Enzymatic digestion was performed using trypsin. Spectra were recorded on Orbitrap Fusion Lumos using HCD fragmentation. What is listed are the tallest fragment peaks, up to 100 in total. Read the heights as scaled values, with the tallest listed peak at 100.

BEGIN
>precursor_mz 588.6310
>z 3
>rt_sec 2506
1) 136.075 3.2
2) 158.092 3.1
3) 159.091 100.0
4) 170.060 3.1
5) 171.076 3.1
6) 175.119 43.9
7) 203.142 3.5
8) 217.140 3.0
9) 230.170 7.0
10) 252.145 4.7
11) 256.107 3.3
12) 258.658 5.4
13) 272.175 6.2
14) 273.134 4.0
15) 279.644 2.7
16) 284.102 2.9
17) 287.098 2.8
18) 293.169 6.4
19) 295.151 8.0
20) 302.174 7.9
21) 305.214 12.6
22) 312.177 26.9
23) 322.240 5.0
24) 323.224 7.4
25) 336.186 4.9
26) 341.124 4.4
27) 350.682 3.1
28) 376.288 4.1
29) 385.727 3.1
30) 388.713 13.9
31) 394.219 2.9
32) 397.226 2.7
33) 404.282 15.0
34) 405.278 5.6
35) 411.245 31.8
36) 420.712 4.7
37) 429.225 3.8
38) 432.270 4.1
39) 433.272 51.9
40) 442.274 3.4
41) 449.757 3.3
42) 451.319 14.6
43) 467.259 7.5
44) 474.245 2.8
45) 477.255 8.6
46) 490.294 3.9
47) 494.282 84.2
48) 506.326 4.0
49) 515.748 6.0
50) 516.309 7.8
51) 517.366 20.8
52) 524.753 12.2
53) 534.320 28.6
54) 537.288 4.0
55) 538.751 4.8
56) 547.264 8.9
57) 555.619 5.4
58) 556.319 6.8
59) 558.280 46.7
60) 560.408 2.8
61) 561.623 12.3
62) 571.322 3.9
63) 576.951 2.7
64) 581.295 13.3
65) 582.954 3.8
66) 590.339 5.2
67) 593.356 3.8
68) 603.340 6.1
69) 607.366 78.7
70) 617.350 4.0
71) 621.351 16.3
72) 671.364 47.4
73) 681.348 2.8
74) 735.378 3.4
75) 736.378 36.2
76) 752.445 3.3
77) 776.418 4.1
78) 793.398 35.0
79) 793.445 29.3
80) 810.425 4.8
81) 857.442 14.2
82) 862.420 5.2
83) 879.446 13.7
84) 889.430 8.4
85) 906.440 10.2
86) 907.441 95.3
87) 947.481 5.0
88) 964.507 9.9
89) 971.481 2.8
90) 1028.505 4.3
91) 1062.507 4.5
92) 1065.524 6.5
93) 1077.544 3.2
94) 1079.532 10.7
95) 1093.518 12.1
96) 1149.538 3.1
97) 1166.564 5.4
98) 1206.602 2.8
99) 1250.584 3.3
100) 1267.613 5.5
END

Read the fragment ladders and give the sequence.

Precursor m/z 588.6310, charge 3+, neutral mass 1762.871 Da.

In the y series, reading runs from the C-terminus and begins at water plus a proton (19.018):
y1 175.119: +156.101 = R
y2 312.177: +137.058 = H
y3 411.245: +99.068 = V
y4 558.280: +147.035 = M(+15.99)
y5 671.364: +113.084 = L/I
y6 857.442: +186.078 = W
y7 971.481: +114.039 = N
y8 1028.505: +57.024 = G
MH+ - last y ion: 735.37 = residues left unassigned

b series, reading in from the N-terminus, initial value a proton (1.007):
b1 433.272: +432.265 = Q with the terminal +304.21
b2 534.320: +101.048 = T
b3 621.351: +87.031 = S
b4 736.378: +115.027 = D
b5 793.398: +57.020 = G
b6 907.441: +114.043 = N
b7 1093.518: +186.077 = W
b8 1206.602: +113.084 = L/I

The matched sequence, (tmtpro)-QTSDGNWLM(ox)VHR, has a theoretical mass of 1762.875 Da. These steps cannot tell L from I.

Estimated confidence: 0.99
Marked peaks: 159.091 imm. W; 907.441 b6; 494.282 y4-CH4SO; 607.366 y5-CH4SO; 433.272 b1; 671.364 y5; 558.280 y4; 175.119 y1; 736.378 b4; 793.398 b5; 411.245 y3; 793.445 y6-CH4SO; 534.320 b2; 312.177 y2; 621.351 b3; 857.442 y6; 879.446 a6; 305.214 cleaved tag; 1093.518 b7; 1079.532 y9-CH4SO; 964.507 y8-CH4SO; 889.430 b6-H2O; 295.151 y2-NH3; 516.309 b2-H2O; 1065.524 a7; 603.340 b3-H2O; 405.278 a1; 1267.613 y11-CH4SO; 1166.564 y10-CH4SO; 336.186 y5++; 420.712 y6-NH3++; 1028.505 y8; 506.326 a2; 429.225 y6++; 582.954 p-NH3+++; 593.356 a3; 158.092 y1-NH3; 394.219 y3-NH3; 287.098 int DGN; 971.481 y7; 1206.602 b8; 279.644 y4++; 397.226 y6-CH4SO++